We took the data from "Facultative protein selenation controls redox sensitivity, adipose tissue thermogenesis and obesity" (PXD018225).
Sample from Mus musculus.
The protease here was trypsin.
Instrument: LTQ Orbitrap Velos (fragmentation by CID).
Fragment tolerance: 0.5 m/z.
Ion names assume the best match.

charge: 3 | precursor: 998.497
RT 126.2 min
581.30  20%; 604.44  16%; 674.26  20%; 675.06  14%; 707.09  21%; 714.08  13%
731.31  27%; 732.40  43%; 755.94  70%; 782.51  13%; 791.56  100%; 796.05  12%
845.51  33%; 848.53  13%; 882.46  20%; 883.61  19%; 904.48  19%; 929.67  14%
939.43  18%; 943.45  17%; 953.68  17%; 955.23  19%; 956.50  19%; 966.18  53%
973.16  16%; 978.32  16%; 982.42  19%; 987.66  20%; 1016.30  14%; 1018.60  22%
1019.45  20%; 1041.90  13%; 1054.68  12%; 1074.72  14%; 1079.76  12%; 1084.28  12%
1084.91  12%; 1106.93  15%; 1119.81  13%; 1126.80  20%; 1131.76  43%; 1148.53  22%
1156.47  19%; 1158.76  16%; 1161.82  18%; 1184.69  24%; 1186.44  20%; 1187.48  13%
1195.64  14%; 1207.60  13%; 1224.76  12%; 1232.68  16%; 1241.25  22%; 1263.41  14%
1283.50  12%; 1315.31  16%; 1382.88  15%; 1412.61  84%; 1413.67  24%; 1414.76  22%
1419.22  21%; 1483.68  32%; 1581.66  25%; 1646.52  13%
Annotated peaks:
m/z 732.40: y3 +QC[+125.0477]K[+229.1629]
m/z 845.51: y4 +I
m/z 1412.61: y8
m/z 1483.68: y9 +A
m/z 731.31: b4
m/z 581.30: b8(2+)
m/z 674.26: b9(2+) +W
m/z 755.94: b10(2+) +Y
m/z 1581.66: b11 +A
m/z 791.56: b11(2+)
m/z 904.48: b13(2+) +PE
m/z 1018.60: b14(2+) +C[+125.0477]
m/z 1195.64: b17(2+) +LIQ
m/z 782.51: b11-18(2+)
m/z 1131.76: b16(2+) or y15(2+)
m/z 1186.44: y6 or b17-18(2+)
m/z 1413.67: y8 iso1
Best candidate: [+229.1629]-DDRDSPVFWYAPEC[+125.0477]LIQC[+125.0477]K[+229.1629]
Match probability: 99%
Modifications: a TMT 6/10/11-plex tag on the N-terminus, N-ethylmaleimide on C14, N-ethylmaleimide on C18 and a TMT 6/10/11-plex tag on K19; Elemental formula: C130[13C]8H203N29[15N]2O39S2; Calculated mass: 2992.4505 Da; Bond coverage: 10 of 18; Protein's organism: Mus musculus; Measured neutral mass: 2992.469 Da; Order not shown by the fragments: D1-D4, S5-F8, P12-E13, C18-K19